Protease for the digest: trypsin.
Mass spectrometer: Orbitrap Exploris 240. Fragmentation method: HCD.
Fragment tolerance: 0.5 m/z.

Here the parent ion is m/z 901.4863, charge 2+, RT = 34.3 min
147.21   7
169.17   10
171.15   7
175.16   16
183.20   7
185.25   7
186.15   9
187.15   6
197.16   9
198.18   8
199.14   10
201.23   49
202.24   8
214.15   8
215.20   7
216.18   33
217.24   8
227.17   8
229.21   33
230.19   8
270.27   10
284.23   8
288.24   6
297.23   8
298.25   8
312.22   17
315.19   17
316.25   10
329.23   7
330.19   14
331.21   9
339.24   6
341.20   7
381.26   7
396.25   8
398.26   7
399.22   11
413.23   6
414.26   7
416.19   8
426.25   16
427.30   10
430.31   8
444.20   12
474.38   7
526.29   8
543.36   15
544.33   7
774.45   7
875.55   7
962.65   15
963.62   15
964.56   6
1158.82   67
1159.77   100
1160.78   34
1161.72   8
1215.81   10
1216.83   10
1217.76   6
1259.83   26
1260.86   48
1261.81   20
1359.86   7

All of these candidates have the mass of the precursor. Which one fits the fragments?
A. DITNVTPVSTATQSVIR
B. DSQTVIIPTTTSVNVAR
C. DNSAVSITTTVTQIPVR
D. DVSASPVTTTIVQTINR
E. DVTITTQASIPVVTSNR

A - DITNVTPVSTATQSVIR. Series b and y, matched ions: 12 for A, 4 for B, 2 for C, 2 for D and 3 for E.

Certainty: high
Peak labels:
  1158.82 y11
  201.23 a2
  229.21 b2
  1259.83 y12
  312.22 b3-H2O
  426.25 b4-H2O
  175.16 y1
  962.65 y9
  543.36 b5
  330.19 b3
  444.20 b4
  270.27 y2-H2O
  526.29 b5-NH3
  416.19 a4
  474.38 y4
  875.55 y8
  774.45 y7
  288.24 y2